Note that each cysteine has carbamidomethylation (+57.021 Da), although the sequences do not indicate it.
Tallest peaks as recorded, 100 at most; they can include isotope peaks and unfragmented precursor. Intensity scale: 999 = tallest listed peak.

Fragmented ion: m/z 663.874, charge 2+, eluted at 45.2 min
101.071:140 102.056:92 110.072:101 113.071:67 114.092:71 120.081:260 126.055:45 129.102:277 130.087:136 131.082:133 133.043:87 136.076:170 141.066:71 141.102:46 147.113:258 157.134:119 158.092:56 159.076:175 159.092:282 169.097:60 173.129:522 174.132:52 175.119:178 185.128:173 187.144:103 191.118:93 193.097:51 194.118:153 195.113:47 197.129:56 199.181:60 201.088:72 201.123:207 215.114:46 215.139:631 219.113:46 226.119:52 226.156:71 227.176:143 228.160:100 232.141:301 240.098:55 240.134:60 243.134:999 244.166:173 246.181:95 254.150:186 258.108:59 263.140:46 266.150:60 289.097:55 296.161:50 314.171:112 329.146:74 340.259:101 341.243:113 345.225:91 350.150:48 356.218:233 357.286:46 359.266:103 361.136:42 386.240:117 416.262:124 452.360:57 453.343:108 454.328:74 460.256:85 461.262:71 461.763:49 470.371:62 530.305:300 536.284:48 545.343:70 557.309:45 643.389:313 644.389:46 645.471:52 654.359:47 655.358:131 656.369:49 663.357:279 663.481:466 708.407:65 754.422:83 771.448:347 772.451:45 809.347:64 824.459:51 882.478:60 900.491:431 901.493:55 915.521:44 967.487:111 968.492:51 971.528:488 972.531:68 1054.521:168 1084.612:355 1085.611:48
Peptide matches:
#1 LELAEQLNAIGR, probability 0.99
Modified residues: none
Chemical formula: C57H99N17O19
Matched intensity: 43%
Cleavages seen: 10 of 11
Measured neutral mass: 1325.733 Da
Residues whose order the peaks leave open: L1-E2
Explained peaks: 101.071: immonium Q; 102.056: immonium E; 158.092: y1-NH3+; 175.119: y1+; 215.114: y2-NH3+; 215.139: a2+; 232.141: y2+; 243.134: b2+; 296.161: internal ELA-H2O; 314.171: internal ELA; 329.146: internal AEQ; 345.225: y3+; 356.218: b3+; 416.262: y4+; 530.305: y5+; 643.389: y6+; 644.389: y6+ 13C; 655.358: parent-NH3++; 754.422: y7-NH3+; 771.448: y7+; 772.451: y7+ 13C; 882.478: y8-H2O+; 900.491: y8+; 901.493: y8+ 13C; 971.528: y9+; 972.531: y9+ 13C; 1084.612: y10+; 1085.611: y10+ 13C

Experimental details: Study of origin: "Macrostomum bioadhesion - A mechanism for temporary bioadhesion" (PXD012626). Species: Macrostomum lignano. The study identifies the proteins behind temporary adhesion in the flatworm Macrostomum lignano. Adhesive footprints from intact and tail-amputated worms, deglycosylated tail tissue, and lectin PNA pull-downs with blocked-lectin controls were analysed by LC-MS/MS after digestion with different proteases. The sample: strain: DV1; material: tail tissue; extract: deglycosylated. Digestion of the proteins employed trypsin. Fragmentation by HCD; spectra measured on Q Exactive.